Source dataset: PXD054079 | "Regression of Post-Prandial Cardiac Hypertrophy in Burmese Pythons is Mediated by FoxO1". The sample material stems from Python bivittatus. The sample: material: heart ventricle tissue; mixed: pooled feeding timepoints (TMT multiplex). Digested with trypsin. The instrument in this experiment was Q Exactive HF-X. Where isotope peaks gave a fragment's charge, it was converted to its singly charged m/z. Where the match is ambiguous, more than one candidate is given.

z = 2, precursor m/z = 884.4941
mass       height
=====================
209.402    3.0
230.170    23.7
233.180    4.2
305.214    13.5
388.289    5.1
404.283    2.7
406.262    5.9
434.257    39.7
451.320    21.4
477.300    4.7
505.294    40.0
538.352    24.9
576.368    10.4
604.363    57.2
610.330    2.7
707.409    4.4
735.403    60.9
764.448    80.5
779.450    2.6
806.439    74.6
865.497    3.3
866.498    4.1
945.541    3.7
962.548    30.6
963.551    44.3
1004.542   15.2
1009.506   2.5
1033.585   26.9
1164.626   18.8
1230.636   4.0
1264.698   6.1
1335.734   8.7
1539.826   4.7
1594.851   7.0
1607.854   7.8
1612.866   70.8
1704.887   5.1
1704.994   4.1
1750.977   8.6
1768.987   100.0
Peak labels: 451.320 y1 | 538.352 y2 | 764.448 y4 | 865.497 y5 | 962.548 y6 | 1033.585 y7 | 1164.626 y8 | 434.257 b1 | 505.294 b2 | 604.363 b3 | 735.403 b4 | 806.439 b5 | 1004.542 b7 | 1230.636 b9 | 406.262 a1 | 477.300 a2 | 576.368 a3 | 707.409 a4 | 305.214 whole tag
Putative peptide: [TMTpro]-EAVMAPTPESK[TMTpro], near certain
Elemental formula: C65[13C]14H132N14[15N]4O24S; Calculated monoisotopic mass: 1766.9734 Da; Error: +0.2 ppm; Intensity explained: 63%; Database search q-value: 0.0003; Protein match: Dematin (DMTN, A0A9F5N100); Location: 169-179; Measured neutral mass: 1766.974 Da